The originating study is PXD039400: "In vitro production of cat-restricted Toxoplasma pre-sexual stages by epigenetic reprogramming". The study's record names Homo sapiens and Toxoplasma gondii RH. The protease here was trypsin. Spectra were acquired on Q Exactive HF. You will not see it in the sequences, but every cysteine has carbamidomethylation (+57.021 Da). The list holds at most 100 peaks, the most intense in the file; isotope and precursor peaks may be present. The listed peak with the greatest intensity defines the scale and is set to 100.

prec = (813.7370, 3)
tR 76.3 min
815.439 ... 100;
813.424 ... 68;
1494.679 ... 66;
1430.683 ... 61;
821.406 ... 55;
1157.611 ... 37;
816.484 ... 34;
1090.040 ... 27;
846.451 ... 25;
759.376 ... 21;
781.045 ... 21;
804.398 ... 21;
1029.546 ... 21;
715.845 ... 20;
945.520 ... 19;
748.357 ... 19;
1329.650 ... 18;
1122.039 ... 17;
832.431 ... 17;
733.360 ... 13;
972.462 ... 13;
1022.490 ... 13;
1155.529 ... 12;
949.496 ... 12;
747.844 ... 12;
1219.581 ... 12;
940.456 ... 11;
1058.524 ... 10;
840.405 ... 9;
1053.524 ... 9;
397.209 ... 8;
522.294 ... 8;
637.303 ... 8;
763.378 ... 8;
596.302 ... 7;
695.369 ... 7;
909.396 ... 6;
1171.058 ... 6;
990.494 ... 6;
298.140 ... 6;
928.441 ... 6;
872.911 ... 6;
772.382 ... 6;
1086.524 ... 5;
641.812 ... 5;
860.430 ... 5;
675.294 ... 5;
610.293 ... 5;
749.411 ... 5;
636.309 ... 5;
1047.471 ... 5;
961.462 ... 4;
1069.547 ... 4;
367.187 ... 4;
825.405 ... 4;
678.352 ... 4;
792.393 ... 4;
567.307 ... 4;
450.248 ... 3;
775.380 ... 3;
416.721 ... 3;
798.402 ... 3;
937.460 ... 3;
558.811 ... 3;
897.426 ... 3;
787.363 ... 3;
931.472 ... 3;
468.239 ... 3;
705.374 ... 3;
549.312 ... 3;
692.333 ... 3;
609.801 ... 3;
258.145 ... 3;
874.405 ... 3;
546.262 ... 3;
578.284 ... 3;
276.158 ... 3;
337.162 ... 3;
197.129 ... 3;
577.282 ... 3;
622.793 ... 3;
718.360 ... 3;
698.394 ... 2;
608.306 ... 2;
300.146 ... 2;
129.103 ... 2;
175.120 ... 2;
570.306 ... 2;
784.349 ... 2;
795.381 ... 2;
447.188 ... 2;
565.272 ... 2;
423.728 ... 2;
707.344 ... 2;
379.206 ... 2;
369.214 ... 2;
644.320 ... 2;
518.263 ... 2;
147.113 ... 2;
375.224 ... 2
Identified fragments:
147.113,y1
276.158,y2
375.224,y3
522.294,y4
821.406,y7
949.496,y8
577.282,y10 2+
641.812,y11 2+
1494.679,y13
747.844,y13 2+
804.398,y14 2+
872.911,y15 2+
972.462,y17 2+
1086.524,y19 2+
1122.039,y20 2+
748.357,y20 3+
197.129,b2
397.209,b4
567.307,b6
695.369,b7
832.431,b8
416.721,b8 2+
945.520,b9
1157.611,b11
129.103,y1-H2O
258.145,y2-H2O
609.801,y11-CH4SO 2+
1430.683,y13-CH4SO
715.845,y13-CH4SO 2+
772.382,y14-CH4SO 2+
795.381,y14-H2O 2+
928.441,y16-NH3 2+
1090.040,y20-CH4SO 2+
549.312,b6-H2O
678.352,b7-NH3
570.306,b11-H2O 2+
369.214,a4
298.140,PAE internal
337.162,AQH internal
447.188,PSDF internal
450.248,AQHL internal
596.302,PAEVAQ internal
Suggested sequence: VPAEVAQHLPDEGM(+15.99)KPSDFVEK
Chance of being right: 99%
Modifications: oxidation on M14 | Formula: C107H167N27O36S | Calculated mass: 2438.1788 Da | Matched intensity: 48% | Measured neutral mass: 2438.189 Da | Order taken from the database: V1-P2, P10-D11, G13-M14, P16-D18